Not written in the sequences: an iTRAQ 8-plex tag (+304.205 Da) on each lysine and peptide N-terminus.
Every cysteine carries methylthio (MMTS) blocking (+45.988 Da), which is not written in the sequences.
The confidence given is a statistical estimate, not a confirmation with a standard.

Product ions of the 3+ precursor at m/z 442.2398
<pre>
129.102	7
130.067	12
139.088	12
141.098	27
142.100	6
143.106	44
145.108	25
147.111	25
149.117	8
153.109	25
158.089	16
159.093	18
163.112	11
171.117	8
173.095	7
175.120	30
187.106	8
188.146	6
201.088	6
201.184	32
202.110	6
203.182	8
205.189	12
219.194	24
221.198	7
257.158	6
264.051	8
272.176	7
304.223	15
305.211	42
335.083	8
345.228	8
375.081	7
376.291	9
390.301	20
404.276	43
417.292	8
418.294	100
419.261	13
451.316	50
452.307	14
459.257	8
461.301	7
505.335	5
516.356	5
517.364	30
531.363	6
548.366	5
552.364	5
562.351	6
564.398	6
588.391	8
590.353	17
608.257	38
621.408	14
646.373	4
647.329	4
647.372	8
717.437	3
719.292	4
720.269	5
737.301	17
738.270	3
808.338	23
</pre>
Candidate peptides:
#1 IVAECNAVR - 0.99
Error: +2.3 ppm | Share of listed intensity explained: 37% | Measured neutral mass: 1323.698 Da
Fragment annotation: b1 = 418.294 | cleaved tag = 305.211 | y5 = 608.257 | b2 = 517.364 | y1 = 175.120 | y7 = 808.338 | a1 = 390.301 | y6 = 737.301 | y1-NH3 = 158.089 | b3 = 588.391 | y4 = 459.257 | internal CNA = 335.083 | y3 = 345.228 | y2-NH3 = 257.158 | y6-NH3 = 720.269 | y6-H2O = 719.292 | b4 = 717.437

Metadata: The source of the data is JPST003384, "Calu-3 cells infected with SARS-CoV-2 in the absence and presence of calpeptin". The analysed material came from Homo sapiens. Recorded for this sample: strain: Calu-3; material: cells. Enzyme: trypsin. MS/MS acquired on TripleTOF 5600.